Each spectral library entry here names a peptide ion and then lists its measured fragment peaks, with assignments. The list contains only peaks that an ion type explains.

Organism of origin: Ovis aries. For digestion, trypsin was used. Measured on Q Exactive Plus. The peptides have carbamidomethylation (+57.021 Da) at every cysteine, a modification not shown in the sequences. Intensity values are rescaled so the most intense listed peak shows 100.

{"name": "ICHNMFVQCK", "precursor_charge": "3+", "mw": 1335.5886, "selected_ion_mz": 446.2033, "msms": [[101.071, 16, "imm. Q"], [104.053, 24, "imm. M"], [110.072, 63, "imm. H"], [120.081, 100, "imm. F"], [129.102, 65, "y(1)-H2O"], [130.086, 23, "y(1)-NH3"], [133.043, 19, "imm. C(cam)"], [147.113, 42, "y(1)"], [289.133, 10, "y(2)-H2O"], [307.143, 56, "y(2)"], [411.182, 18, "b(3)"], [412.139, 15, "internal CHN"], [417.191, 31, "y(3)-H2O"], [418.174, 43, "y(3)-NH3"], [435.201, 14, "y(3)"], [525.224, 21, "b(4)"], [534.271, 25, "y(4)"], [543.179, 8, "internal CHNM"], [656.266, 8, "b(5)"], [681.334, 27, "y(5)"]]}
ID confidence: confident

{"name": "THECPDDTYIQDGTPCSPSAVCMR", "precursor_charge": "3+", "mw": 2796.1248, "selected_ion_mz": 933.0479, "msms": [[230.096, 6, "internal CP-CO"], [239.114, 10, "b(2)"], [242.150, 4, "internal IQ"], [244.093, 7, "internal QD"], [258.090, 13, "internal CP"], [301.117, 3, "internal QDG"], [345.121, 8, "internal PCS"], [357.179, 4, "internal IQD"], [368.157, 9, "b(3)"], [445.204, 5, "y(8)-H2O++"], [466.188, 11, "y(3)"], [478.678, 4, "b(8)++"], [528.187, 14, "b(4)"], [565.262, 6, "y(4)"], [582.750, 13, "y(10)++"], [636.296, 5, "y(5)"], [723.331, 5, "y(6)"], [820.379, 48, "y(7)"], [855.289, 9, "b(7)"], [890.392, 3, "y(8)-NH3"], [907.412, 35, "y(8)"], [938.326, 12, "b(8)-H2O"], [956.338, 18, "b(8)"], [1067.439, 18, "y(9)"], [1101.393, 14, "b(9)-H2O"], [1119.400, 30, "b(9)"], [1164.496, 100, "y(10)"], [1204.499, 3, "a(10)"], [1214.481, 3, "b(10)-H2O"], [1232.487, 19, "b(10)"], [1322.567, 10, "y(12)"], [1360.563, 6, "b(11)"], [1419.580, 3, "y(13)-H2O"], [1437.589, 9, "y(13)"], [1475.577, 5, "b(12)"], [1547.660, 5, "y(14)-H2O"], [1565.666, 5, "y(14)"], [1615.663, 8, "b(14)-H2O"], [1633.638, 7, "b(14)"]]}
ID confidence: confident

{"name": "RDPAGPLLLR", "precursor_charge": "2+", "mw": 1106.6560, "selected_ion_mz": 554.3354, "msms": [[86.097, 100, "imm. L/I"], [101.071, 8, "internal AG-CO"], [112.087, 8, "imm. R-NH3"], [129.066, 7, "internal AG"], [157.108, 7, "y(1)-H2O"], [158.092, 7, "y(1)-NH3"], [175.119, 48, "y(1)"], [183.149, 8, "internal PL-CO"], [211.144, 6, "internal PL"], [213.087, 8, "internal DP"], [226.118, 6, "internal PAG"], [255.109, 14, "b(2)-NH3"], [271.176, 6, "y(2)-NH3"], [272.135, 50, "b(2)"], [297.652, 5, "b(6)++"], [497.245, 9, "b(5)"], [545.822, 21, "prec-NH3++"], [668.443, 7, "y(6)"], [679.388, 4, "a(7)"], [707.381, 13, "b(7)"], [792.472, 7, "a(8)"], [819.505, 4, "y(8)-NH3"], [820.464, 13, "b(8)"], [836.535, 61, "y(8)"], [905.559, 8, "a(9)"], [933.550, 5, "b(9)"], [951.565, 6, "y(9)"]]}
ID confidence: confident

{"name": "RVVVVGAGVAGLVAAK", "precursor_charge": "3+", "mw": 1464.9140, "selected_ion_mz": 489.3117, "msms": [[120.081, 55, "b(2)-NH3++"], [129.102, 67, "y(1)-H2O"], [130.086, 18, "y(1)-NH3"], [147.113, 35, "y(1)"], [200.139, 17, "y(2)-H2O"], [201.123, 27, "y(2)-NH3"], [218.149, 13, "y(2)"], [228.134, 17, "internal VGA"], [242.151, 22, "internal AGL"], [289.188, 22, "y(3)"], [341.218, 15, "internal VAGL"], [454.313, 35, "b(4)"], [558.361, 29, "y(6)"], [610.403, 56, "b(6)"], [629.398, 48, "y(7)"], [738.460, 100, "b(8)"], [785.493, 25, "y(9)"]]}
ID confidence: confident